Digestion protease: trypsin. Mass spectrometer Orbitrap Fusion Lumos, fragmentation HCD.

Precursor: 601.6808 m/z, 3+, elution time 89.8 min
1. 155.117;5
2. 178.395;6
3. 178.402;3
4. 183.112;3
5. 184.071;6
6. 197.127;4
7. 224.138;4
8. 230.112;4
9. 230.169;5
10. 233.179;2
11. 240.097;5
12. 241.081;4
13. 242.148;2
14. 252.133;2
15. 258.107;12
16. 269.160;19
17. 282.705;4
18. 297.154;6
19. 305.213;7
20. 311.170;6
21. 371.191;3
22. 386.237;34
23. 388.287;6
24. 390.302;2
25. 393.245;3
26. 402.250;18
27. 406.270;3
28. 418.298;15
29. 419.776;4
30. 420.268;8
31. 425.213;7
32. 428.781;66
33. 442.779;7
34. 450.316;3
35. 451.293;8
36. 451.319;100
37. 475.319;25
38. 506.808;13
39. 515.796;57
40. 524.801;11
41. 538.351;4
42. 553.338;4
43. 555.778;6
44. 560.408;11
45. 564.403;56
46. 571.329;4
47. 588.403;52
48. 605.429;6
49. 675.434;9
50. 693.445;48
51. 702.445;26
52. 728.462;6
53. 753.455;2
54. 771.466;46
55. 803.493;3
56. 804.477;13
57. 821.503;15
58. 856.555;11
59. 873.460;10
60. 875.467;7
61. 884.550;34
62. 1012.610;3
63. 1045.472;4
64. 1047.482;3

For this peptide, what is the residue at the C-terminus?
K = lysine.

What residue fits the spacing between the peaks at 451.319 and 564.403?
The gap equals 113.084 and corresponds to leucine or isoleucine (L/I), which has a residue mass of 113.084.

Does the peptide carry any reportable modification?
Yes. To be listed: a TMTpro tag on the N-terminus, phosphorylation on S5 and a TMTpro tag on K10.

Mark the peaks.
y1 451.319 | y2 564.403 | b3 588.403 | y3 693.445 | b5-H3PO4 771.466 | b6-H3PO4 884.550 | b4 702.445 | b2 475.319 | y4-H2O++ 402.250 | b1 418.298 | y4 821.503 | y4-NH3 804.477 | int QE 258.107 | a3 560.408 | y3-H2O 675.434 | tag ion 305.213 | int QE-H2O 240.097 | y2++ 282.705 | int QE-CO 230.112 | b7-H3PO4 1012.610 | int LQE 371.191 | y4-H2O 803.493 | int LQ 242.148 | a1 390.302

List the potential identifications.
(+304.21)-LGINS(+79.97)LQELK(+304.21)
Probability: 0.99
Not ruled out: -

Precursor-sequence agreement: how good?
Calc. m/z 601.6806, error +0.3 ppm.

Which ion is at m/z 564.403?
For m/z 564.403, the assignment is y2: the last 2 residues (LK), charge 1+.